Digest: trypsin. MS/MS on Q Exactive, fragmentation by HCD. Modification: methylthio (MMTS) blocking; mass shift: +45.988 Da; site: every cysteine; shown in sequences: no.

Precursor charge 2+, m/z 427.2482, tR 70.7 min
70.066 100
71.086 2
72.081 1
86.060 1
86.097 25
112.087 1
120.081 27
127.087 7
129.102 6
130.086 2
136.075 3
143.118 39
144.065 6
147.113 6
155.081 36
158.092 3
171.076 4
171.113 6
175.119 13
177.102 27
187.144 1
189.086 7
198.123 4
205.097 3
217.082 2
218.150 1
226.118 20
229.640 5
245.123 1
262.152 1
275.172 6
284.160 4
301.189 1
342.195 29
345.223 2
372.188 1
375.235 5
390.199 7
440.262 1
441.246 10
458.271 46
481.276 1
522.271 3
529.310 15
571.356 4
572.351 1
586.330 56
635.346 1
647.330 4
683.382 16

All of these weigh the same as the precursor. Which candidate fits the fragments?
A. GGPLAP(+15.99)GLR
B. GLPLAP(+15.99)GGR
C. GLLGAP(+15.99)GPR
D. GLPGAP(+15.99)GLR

(D)
b and y ions matched in the spectrum: 5 for A, 5 for B, 4 for C and 9 for D.

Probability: 0.90
Peak labels: 175.119 y1+, 345.223 y3+, 458.271 y4+, 229.640 y4++, 529.310 y5+, 586.330 y6+, 683.382 y7+, 342.195 y7++, 171.113 b2+, 158.092 y1-NH3+, 440.262 y4-H2O+, 441.246 y4-NH3+, 143.118 a2+, 127.087 int(PG-CO), 155.081 int(PG), 171.076 int(P(+15.99)G), 226.118 int(PGA), 284.160 int(P(+15.99)GL), 70.066 imm. P, 86.097 imm. L/I, 112.087 imm. R-NH3